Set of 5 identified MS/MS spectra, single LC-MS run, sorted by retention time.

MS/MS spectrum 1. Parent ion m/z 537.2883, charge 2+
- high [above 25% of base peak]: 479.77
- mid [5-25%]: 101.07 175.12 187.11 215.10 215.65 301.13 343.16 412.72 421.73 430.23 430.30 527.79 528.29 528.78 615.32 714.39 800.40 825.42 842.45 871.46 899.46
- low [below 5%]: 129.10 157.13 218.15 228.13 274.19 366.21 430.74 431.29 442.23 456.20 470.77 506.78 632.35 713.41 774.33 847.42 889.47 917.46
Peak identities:
m/z 175.12: y1+
m/z 274.19: y2+
m/z 632.35: y5+
m/z 366.21: y6++
m/z 479.77: y8++
m/z 215.10: b2+
m/z 343.16: b3+
m/z 442.23: b4+
m/z 800.40: b7+
m/z 899.46: b8+
m/z 615.32: y5-NH3+
m/z 713.41: y6-H2O+
m/z 714.39: y6-NH3+
m/z 842.45: y7-NH3+
m/z 421.73: y7-NH3++
m/z 470.77: y8-H2O++
m/z 187.11: a2+
m/z 871.46: a8+
m/z 528.29: prec-H2O++
m/z 528.78: prec-NH3++
m/z 228.13: int VQ
m/z 101.07: imm. Q
First choice: DVQVSDRVR, firm, 99%
Intensity explained: 74%; Observed mass: 1072.562 Da

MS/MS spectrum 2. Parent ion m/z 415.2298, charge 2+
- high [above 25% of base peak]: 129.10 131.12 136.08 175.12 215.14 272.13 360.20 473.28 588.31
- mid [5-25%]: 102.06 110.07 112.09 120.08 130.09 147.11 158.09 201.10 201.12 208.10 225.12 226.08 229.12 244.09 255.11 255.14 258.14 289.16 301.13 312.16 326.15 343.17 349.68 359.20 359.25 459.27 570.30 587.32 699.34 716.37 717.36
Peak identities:
m/z 175.12: y1+
m/z 289.16: y2+
m/z 360.20: y3+
m/z 473.28: y4+
m/z 588.31: y5+
m/z 716.37: y6+
m/z 158.09: y1-NH3+
m/z 272.13: y2-NH3+
m/z 343.17: y3-NH3+
m/z 570.30: y5-H2O+
m/z 699.34: y6-NH3+
m/z 349.68: y6-H2O++
m/z 225.12: b2-NH3+
m/z 201.12: int DI-CO
m/z 229.12: int DI
m/z 244.09: int QD
m/z 112.09: imm. R-NH3
First choice: LQDIANR, firm, 99%
Intensity explained: 54%; Observed mass: 828.445 Da

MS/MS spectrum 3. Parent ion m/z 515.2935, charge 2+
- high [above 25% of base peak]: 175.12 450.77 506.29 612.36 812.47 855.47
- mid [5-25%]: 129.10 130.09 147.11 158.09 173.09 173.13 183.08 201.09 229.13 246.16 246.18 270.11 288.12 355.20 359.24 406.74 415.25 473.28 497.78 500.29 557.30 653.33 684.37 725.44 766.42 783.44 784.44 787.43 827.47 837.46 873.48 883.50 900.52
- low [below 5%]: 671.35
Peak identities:
m/z 175.12: y1+
m/z 246.16: y2+
m/z 359.24: y3+
m/z 473.28: y4+
m/z 415.25: y7++
m/z 450.77: y8++
m/z 201.09: b2+
m/z 288.12: b3+
m/z 557.30: b5+
m/z 671.35: b6+
m/z 784.44: b7+
m/z 855.47: b8+
m/z 158.09: y1-NH3+
m/z 229.13: y2-NH3+
m/z 612.36: y5-NH3+
m/z 725.44: y6-NH3+
m/z 812.47: y7-NH3+
m/z 406.74: y7-NH3++
m/z 183.08: b2-H2O+
m/z 270.11: b3-H2O+
m/z 653.33: b6-H2O+
m/z 766.42: b7-H2O+
m/z 837.46: b8-H2O+
m/z 173.09: a2+
m/z 827.47: a8+
m/z 506.29: prec-H2O++
First choice: EASIRNLAR, firm, 99%
Intensity explained: 79%; Observed mass: 1028.572 Da

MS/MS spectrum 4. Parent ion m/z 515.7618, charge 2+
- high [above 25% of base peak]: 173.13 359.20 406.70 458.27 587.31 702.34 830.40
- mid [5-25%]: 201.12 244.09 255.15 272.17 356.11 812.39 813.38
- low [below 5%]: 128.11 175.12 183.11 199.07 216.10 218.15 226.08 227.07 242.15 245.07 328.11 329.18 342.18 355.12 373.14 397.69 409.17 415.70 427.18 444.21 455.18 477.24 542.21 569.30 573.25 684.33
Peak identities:
m/z 175.12: y1+
m/z 272.17: y2+
m/z 359.20: y3+
m/z 458.27: y4+
m/z 587.31: y5+
m/z 702.34: y6+
m/z 830.40: y7+
m/z 415.70: y7++
m/z 201.12: b2+
m/z 329.18: b3+
m/z 444.21: b4+
m/z 573.25: b5+
m/z 255.15: y2-NH3+
m/z 342.18: y3-NH3+
m/z 569.30: y5-H2O+
m/z 684.33: y6-H2O+
m/z 812.39: y7-H2O+
m/z 813.38: y7-NH3+
m/z 406.70: y7-H2O++
m/z 183.11: b2-H2O+
m/z 427.18: b4-NH3+
m/z 173.13: a2+
m/z 216.10: int QD-CO
m/z 242.15: int LQ
m/z 244.09: int QD
m/z 355.12: int QDE-H2O
m/z 373.14: int QDE
First choice: SLQDEVSPR, firm, 99%
Intensity explained: 94%; Observed mass: 1029.509 Da

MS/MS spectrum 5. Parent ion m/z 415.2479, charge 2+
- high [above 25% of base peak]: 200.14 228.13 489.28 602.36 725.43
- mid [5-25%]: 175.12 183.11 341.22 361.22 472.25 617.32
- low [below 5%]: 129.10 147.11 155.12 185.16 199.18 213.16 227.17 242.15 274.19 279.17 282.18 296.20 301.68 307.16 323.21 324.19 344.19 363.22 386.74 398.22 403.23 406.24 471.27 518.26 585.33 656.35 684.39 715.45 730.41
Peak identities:
m/z 175.12: y1+
m/z 274.19: y2+
m/z 361.22: y3+
m/z 489.28: y4+
m/z 602.36: y5+
m/z 301.68: y5++
m/z 715.45: y6+
m/z 228.13: b2+
m/z 341.22: b3+
m/z 344.19: y3-NH3+
m/z 471.27: y4-H2O+
m/z 472.25: y4-NH3+
m/z 585.33: y5-NH3+
m/z 323.21: b3-H2O+
m/z 324.19: b3-NH3+
m/z 200.14: a2+
m/z 199.18: int LI-CO
m/z 227.17: int LI
m/z 242.15: int IQ
First choice: NLIQSVR, firm, 99%
Intensity explained: 80%; Observed mass: 828.481 Da

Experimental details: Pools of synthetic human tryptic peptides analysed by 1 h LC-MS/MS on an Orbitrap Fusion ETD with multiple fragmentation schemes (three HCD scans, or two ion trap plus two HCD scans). The sample: run type: standard. Fragmentation used: HCD. These are synthetic peptides, not a digest.